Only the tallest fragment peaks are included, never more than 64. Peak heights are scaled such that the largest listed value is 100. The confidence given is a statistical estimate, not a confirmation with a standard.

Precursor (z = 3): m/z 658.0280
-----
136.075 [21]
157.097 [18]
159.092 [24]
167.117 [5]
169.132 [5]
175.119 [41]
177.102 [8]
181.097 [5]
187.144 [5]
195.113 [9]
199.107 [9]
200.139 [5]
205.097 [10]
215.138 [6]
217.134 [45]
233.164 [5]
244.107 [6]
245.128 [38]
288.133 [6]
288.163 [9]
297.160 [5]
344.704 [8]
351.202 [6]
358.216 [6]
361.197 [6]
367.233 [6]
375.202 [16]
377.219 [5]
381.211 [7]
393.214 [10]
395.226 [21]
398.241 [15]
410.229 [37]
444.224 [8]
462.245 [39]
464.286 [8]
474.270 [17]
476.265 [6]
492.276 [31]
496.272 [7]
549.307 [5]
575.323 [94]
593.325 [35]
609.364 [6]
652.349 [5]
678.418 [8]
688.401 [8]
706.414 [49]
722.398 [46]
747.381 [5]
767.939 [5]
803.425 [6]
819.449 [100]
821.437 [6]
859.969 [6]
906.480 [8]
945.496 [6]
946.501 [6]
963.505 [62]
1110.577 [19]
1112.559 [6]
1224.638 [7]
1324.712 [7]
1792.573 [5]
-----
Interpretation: GVPPPTVTLFGSPFITWR - 0.99
Modifications: none
Chemical formula: C96H142N22O23
Precursor error: +0.2 ppm
Backbone bonds with an ion: 14 of 17
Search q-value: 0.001
Protein: Type 2A encapsulin shell protein SrpI-like domain-containing protein (LMG27198_24460, A0A9W6GV50)
Residues: 200-217
Neutral mass: 1971.062 Da
Peak labels: 157.097 is b_2, 159.092 is W immonium, 167.117 is int. PP-CO, 175.119 is y_1, 177.102 is int. FG-CO, 181.097 is int. PT-H2O, 187.144 is int. TL-CO, 195.113 is int. PP, 199.107 is int. PT, 205.097 is int. FG, 215.138 is int. TL, 217.134 is int. PF-CO, 245.128 is int. PF, 288.133 is int. TW, 351.202 is b_4, 361.197 is y_2, 393.214 is int. PPPT, 395.226 is int. PPTV, 410.229 is y_6++, 462.245 is y_3, 496.272 is int. PPTVT, 549.307 is b_6, 575.323 is y_4, 593.325 is int. PPPTVT, 609.364 is int. PPTVTL, 652.349 is precursor-NH3+++, 722.398 is y_5, 819.449 is y_6, 859.969 is y_15++, 906.480 is y_7, 945.496 is y_8-H2O, 946.501 is y_8-H2O 13C, 963.505 is y_8, 1110.577 is y_9, 1324.712 is y_11

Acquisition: The sample: organism: bioreactor microbial community (Methylocystis, Pseudoxanthomonas, Meiothermus); treatment: methane with selenate as electron acceptor. The proteins underwent trypsin digestion. Instrument: Q Exactive Plus (fragmentation by HCD).